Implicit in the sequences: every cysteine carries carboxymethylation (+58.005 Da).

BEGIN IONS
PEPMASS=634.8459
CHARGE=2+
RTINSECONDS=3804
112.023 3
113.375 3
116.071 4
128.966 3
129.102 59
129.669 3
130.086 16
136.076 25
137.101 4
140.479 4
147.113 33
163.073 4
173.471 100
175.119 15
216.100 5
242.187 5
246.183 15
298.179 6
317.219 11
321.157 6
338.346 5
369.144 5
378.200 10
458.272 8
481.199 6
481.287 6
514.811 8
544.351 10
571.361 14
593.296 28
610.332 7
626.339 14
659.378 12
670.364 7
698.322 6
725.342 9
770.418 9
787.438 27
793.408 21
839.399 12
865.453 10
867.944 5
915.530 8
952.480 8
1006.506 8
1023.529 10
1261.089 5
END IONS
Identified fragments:
- y1 +K, 147.113
- y2 +V, 246.183
- y3 +A, 317.219
- y5 +NI, 544.351
- y6 +D, 659.378
- y7 +Q, 787.438
- y8 +K, 915.530
- y8++, 458.272
- y9++ +L, 514.811
- b5, 610.332
- b6 +D, 725.342
- b7 +N, 839.399
- b8 +I, 952.480
- b9 +A, 1023.529
- y1-H2O, 129.102
- y1-NH3, 130.086
- y7-NH3, 770.418
- b5-NH3, 593.296
- b9-NH3, 1006.506
- parent-NH3++, 626.339
- int. LK, 242.187
Leading candidate: [-17.0265]-QELKQDNIAVK
Match probability: 0.99
Mods: cyclisation to pyroglutamate on the N-terminus; Monoisotopic mass: 1267.6772 Da; Matched intensity: 53%; Backbone bonds with an ion: 9 of 10; Source protein: AP-3 complex subunit delta-1 (AP3D1, O14617); Organism: Homo sapiens; Precursor neutral mass: 1267.677 Da

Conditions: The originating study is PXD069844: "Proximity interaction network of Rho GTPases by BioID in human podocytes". organism=Homo sapiens. The sample: material: immortalized podocytes, streptavidin pulldown; treatment: BioID bait Cdc42; genotype: wild type. Protease for the digest: trypsin. Which instrument? Orbitrap Fusion.